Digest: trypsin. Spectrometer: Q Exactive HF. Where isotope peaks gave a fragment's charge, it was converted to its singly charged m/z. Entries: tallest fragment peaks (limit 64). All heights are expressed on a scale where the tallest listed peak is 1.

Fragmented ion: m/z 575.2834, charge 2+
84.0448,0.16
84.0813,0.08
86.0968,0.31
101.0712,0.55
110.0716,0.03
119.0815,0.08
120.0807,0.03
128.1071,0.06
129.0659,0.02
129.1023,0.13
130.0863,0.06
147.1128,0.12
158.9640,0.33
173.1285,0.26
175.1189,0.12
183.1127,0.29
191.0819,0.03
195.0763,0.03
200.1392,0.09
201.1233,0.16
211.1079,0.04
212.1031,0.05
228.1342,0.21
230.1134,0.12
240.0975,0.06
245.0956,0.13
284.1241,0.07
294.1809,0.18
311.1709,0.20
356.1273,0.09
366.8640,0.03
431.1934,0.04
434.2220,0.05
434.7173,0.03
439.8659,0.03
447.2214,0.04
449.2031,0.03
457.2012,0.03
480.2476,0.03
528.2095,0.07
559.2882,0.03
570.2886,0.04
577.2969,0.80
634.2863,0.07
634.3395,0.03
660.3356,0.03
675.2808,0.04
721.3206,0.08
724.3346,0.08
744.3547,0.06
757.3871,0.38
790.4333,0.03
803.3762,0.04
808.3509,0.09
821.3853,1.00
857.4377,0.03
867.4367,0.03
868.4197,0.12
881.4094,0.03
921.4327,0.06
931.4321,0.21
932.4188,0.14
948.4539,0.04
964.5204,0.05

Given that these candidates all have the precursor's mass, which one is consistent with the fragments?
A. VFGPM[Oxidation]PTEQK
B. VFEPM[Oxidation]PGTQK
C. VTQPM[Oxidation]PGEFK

C
Series b and y, matched ions: 1 for A, 1 for B and 7 for C.

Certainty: secure, 99%
Ion assignments: E-H2O immonium = 84.04, K-NH3 immonium = 84.08, Q immonium = 101.07, F immonium = 120.08, y1-H2O = 129.10, y1-NH3 = 130.09, y1 = 147.11, a2 = 173.13, b2-H2O = 183.11, b2 = 201.12, int TQ-H2O = 212.10, int TQ = 230.11, int PM[Oxidation] = 245.10, int PGE = 284.12, y2 = 294.18, b3-H2O = 311.17, int PGEF = 431.19, y4 = 480.25, int PM[Oxidation]PGE = 528.21, y5-H2O = 559.29, y5 = 577.30, y6-CH4SO = 660.34, int PM[Oxidation]PGEF = 675.28, y6 = 724.33, y7-CH4SO = 757.39, y7-H2O = 803.38, y7 = 821.39, y8-H2O = 931.43, y8-NH3 = 932.42